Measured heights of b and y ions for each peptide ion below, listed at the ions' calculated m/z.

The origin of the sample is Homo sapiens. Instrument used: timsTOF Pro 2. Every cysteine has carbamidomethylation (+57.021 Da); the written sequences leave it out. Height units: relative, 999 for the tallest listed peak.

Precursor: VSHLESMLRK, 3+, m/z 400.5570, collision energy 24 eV
550.798 (I=999) [y9^2]
653.325 (I=974) [b6]
438.752 (I=924) [y7^2]
634.370 (I=587) [y5]
763.413 (I=518) [y6]
303.214 (I=412) [y2]
547.338 (I=375) [y4]
416.298 (I=119) [y3]
876.497 (I=119) [y7]

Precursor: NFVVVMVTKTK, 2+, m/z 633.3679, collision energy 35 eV
361.187 (I=999) [b3]
559.324 (I=958) [b5]
905.549 (I=951) [y8]
806.480 (I=564) [y7]
477.303 (I=501) [y4]
262.119 (I=412) [b2]
707.412 (I=330) [y6]
248.160 (I=317) [y2]
1004.617 (I=270) [y9]
376.255 (I=244) [y3]
460.255 (I=212) [b4]
690.364 (I=200) [b6]
576.372 (I=124) [y5]

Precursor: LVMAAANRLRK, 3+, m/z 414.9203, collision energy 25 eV
515.801 (I=999) [y9^2]
565.335 (I=427) [y10^2]
450.280 (I=393) [y8^2]
414.762 (I=279) [y7^2]
828.516 (I=279) [y7]
1030.594 (I=243) [y9]
416.298 (I=218) [y3]

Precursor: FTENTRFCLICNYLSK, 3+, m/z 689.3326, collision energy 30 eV
784.366 (I=999) [y6]
392.687 (I=800) [y6^2]
959.961 (I=794) [y15^2]
844.916 (I=762) [y13^2]
585.786 (I=711) [y9^2]
641.816 (I=704) [b10^2]
909.437 (I=628) [y14^2]
249.123 (I=608) [b2]
737.371 (I=589) [y11^2]
1317.633 (I=589) [y10]
960.443 (I=563) [b15^2]
749.358 (I=538) [b6]
624.335 (I=480) [y5]
528.732 (I=410) [b8^2]
1010.534 (I=371) [y8]
787.895 (I=333) [y12^2]
1169.541 (I=333) [b9]
897.450 (I=327) [y7]
449.229 (I=301) [y7^2]
378.166 (I=250) [b3]
1170.565 (I=186) [y9]
1282.625 (I=141) [b10]

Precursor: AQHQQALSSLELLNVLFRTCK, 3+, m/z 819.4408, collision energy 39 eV
653.841 (I=999) [b12^2]
753.429 (I=947) [y12^2]
767.405 (I=780) [b14^2]
696.887 (I=749) [y11^2]
824.445 (I=723) [y6]
564.292 (I=702) [y4]
816.939 (I=681) [b15^2]
1060.580 (I=661) [y18^2]
575.824 (I=656) [y9^2]
864.432 (I=650) [b8]
1129.110 (I=609) [y19^2]
710.383 (I=603) [b13^2]
200.103 (I=588) [b2]
1064.548 (I=562) [b10]
996.551 (I=552) [y17^2]
476.236 (I=541) [b9^2]
593.279 (I=515) [b5]
632.366 (I=510) [y10^2]
519.282 (I=489) [y8^2]
840.461 (I=468) [y14^2]
337.162 (I=458) [b3]
711.361 (I=453) [y5]
923.513 (I=442) [y7]
796.945 (I=437) [y13^2]
1419.759 (I=416) [b13]
897.003 (I=411) [y15^2]
932.522 (I=411) [y16^2]
1155.605 (I=411) [b20^2]
597.299 (I=395) [b11^2]
307.143 (I=370) [y2]
1193.591 (I=349) [b11]
1150.640 (I=343) [y9]
1392.767 (I=307) [y11]
777.400 (I=297) [b7]
462.260 (I=265) [y7^2]
465.220 (I=265) [b4]
1306.675 (I=265) [b12]
951.464 (I=260) [b9]
408.191 (I=224) [y3]
1037.556 (I=219) [y8]
664.316 (I=182) [b6]
1263.724 (I=156) [y10]
1679.915 (I=47) [y14]

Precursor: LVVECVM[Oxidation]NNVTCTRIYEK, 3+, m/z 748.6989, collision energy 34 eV
902.413 (I=999) [y14^2]
1066.003 (I=927) [y17^2]
1016.468 (I=807) [y16^2]
772.863 (I=615) [y12^2]
984.971 (I=615) [b16^2]
822.398 (I=581) [y13^2]
585.303 (I=562) [y9^2]
535.769 (I=557) [y8^2]
441.271 (I=519) [b4]
642.324 (I=495) [y10^2]
966.934 (I=485) [y15^2]
213.160 (I=456) [b2]
903.439 (I=437) [b15^2]
439.219 (I=428) [y3]
1070.530 (I=428) [y8]
601.301 (I=375) [b5]
809.452 (I=341) [y6]
1283.641 (I=303) [y10]
700.370 (I=226) [b6]
312.228 (I=159) [b3]
1397.684 (I=91) [y11]

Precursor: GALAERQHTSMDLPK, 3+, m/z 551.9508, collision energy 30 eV
763.393 (I=999) [y13^2]
649.301 (I=734) [b12^2]
244.166 (I=614) [y2]
432.228 (I=584) [b8^2]
606.811 (I=430) [y10^2]
464.731 (I=388) [y8^2]
603.317 (I=385) [y5]
526.268 (I=382) [b10^2]
791.397 (I=376) [y7]
705.843 (I=355) [b13^2]
928.456 (I=343) [y8]
671.333 (I=337) [y11^2]
482.752 (I=334) [b9^2]
706.851 (I=331) [y12^2]
357.250 (I=313) [y3]
754.370 (I=310) [b14^2]
863.448 (I=283) [b8]
726.389 (I=274) [b7]
242.150 (I=268) [b3]
598.331 (I=247) [b6]
690.349 (I=232) [y6]
1056.514 (I=160) [y9]
964.496 (I=132) [b9]

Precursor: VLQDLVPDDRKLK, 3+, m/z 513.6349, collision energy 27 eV
871.500 (I=999) [y7]
599.843 (I=639) [y10^2]
720.414 (I=626) [y12^2]
436.253 (I=623) [y7^2]
663.872 (I=613) [y11^2]
485.788 (I=567) [y8^2]
542.330 (I=406) [y9^2]
640.354 (I=366) [b11^2]
569.329 (I=343) [b5]
330.214 (I=336) [y5^2]
544.393 (I=270) [y4]
456.245 (I=221) [b4]
774.447 (I=211) [y6]
970.568 (I=188) [y8]
1198.679 (I=181) [y10]
659.420 (I=82) [y5]
995.504 (I=66) [b9]

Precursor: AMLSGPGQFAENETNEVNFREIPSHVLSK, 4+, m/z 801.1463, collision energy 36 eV
763.428 (I=999) [y13^2]
1157.077 (I=944) [y20^2]
316.169 (I=910) [b3]
935.495 (I=869) [y16^2]
656.872 (I=807) [y11^2]
403.201 (I=787) [b4]
384.224 (I=739) [y7^2]
1057.037 (I=732) [y18^2]
557.275 (I=691) [b6]
1000.016 (I=684) [y17^2]
713.894 (I=678) [y12^2]
1203.546 (I=657) [b12]
884.971 (I=643) [y15^2]
203.085 (I=630) [b2]
614.297 (I=622) [b7]
1121.559 (I=581) [y19^2]
742.355 (I=568) [b8]
670.388 (I=547) [y6]
1230.611 (I=472) [y21^2]
1089.503 (I=424) [b11]
889.424 (I=397) [b9]
767.441 (I=363) [y7]
1323.151 (I=335) [y23^2]
460.222 (I=329) [b5]
583.356 (I=322) [y5]
960.461 (I=294) [b10]
1332.589 (I=130) [b13]
827.949 (I=62) [y14^2]

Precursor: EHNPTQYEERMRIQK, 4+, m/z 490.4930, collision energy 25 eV
480.774 (I=999) [y7^2]
290.130 (I=716) [b5^2]
416.253 (I=673) [y6^2]
741.380 (I=630) [y11^2]
381.152 (I=609) [b3]
626.827 (I=523) [y9^2]
545.295 (I=510) [y8^2]
544.357 (I=493) [y4]
478.204 (I=446) [b4]
579.252 (I=412) [b5]
267.109 (I=394) [b2]
690.856 (I=382) [y10^2]
708.304 (I=373) [b11^2]
789.906 (I=364) [y12^2]
707.311 (I=219) [b6]

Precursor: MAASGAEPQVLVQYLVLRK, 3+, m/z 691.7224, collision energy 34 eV
857.007 (I=999) [y15^2]
274.122 (I=942) [b3]
1131.725 (I=785) [y9]
828.496 (I=757) [y14^2]
919.572 (I=749) [y7]
715.308 (I=742) [b8]
791.514 (I=714) [y6]
1230.793 (I=621) [y10]
489.213 (I=614) [b6]
1455.905 (I=606) [y12]
361.154 (I=578) [b4]
515.366 (I=557) [y4]
728.456 (I=557) [y12^2]
936.041 (I=542) [y17^2]
628.450 (I=528) [y5]
900.523 (I=485) [y16^2]
843.367 (I=392) [b9]
1018.641 (I=285) [y8]

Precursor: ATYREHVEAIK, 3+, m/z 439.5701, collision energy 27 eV
621.299 (I=999) [b5]
460.277 (I=801) [y4]
260.197 (I=759) [y2]
529.257 (I=759) [b9^2]
379.683 (I=737) [b6^2]
429.217 (I=657) [b7^2]
623.333 (I=636) [y10^2]
491.277 (I=582) [y8^2]
825.446 (I=582) [y7]
986.469 (I=539) [b8]
857.426 (I=502) [b7]
585.799 (I=497) [b10^2]
696.404 (I=486) [y6]
572.809 (I=315) [y9^2]
1057.506 (I=246) [b9]
758.358 (I=240) [b6]
492.257 (I=203) [b4]
493.738 (I=198) [b8^2]

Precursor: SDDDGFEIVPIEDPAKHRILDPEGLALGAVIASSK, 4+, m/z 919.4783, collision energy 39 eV
732.425 (I=999) [y8]
766.253 (I=759) [b7]
1323.638 (I=688) [b24^2]
1300.724 (I=661) [y25^2]
318.093 (I=649) [b3]
1295.127 (I=642) [b23^2]
433.120 (I=616) [b4]
392.214 (I=603) [y4]
916.546 (I=564) [y10]
1122.147 (I=513) [y22^2]
1312.747 (I=513) [y14]
505.298 (I=500) [y5]
845.509 (I=493) [y9]
656.877 (I=474) [y14^2]
675.404 (I=474) [y7]
490.142 (I=467) [b5]
1179.661 (I=454) [y23^2]
978.405 (I=396) [b9]
637.210 (I=350) [b6]
1415.698 (I=350) [b26^2]
604.366 (I=311) [y6]
933.431 (I=156) [b17^2]
423.258 (I=65) [y9^2]

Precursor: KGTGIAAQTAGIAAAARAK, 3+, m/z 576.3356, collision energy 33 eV
658.399 (I=999) [y7]
587.362 (I=767) [y6]
516.325 (I=687) [y5]
414.756 (I=494) [y9^2]
599.351 (I=471) [b7]
329.703 (I=432) [y7^2]
528.314 (I=423) [b6]
457.277 (I=402) [b5]
727.410 (I=372) [b8]
635.865 (I=358) [y14^2]
500.799 (I=347) [y11^2]
899.542 (I=331) [y10]
264.661 (I=324) [b6^2]
956.516 (I=308) [b11]
828.505 (I=305) [y9]
799.952 (I=287) [y18^2]
1128.648 (I=280) [y12]
535.304 (I=276) [b12^2]
570.822 (I=276) [b13^2]
606.341 (I=276) [b14^2]
364.208 (I=262) [b8^2]
414.732 (I=262) [b9^2]
720.918 (I=257) [y16^2]
386.245 (I=230) [y8^2]
478.762 (I=225) [b11^2]
287.171 (I=218) [b3]
790.947 (I=211) [b18^2]
445.288 (I=209) [y4]
450.251 (I=204) [b10^2]
828.457 (I=204) [b9]
600.346 (I=202) [y13^2]
771.484 (I=186) [y8]
692.407 (I=181) [y15^2]
1069.600 (I=179) [b12]
899.495 (I=170) [b10]
1000.590 (I=135) [y11]
1140.637 (I=131) [b13]
564.828 (I=64) [y12^2]
1270.723 (I=62) [y14]
450.275 (I=53) [y10^2]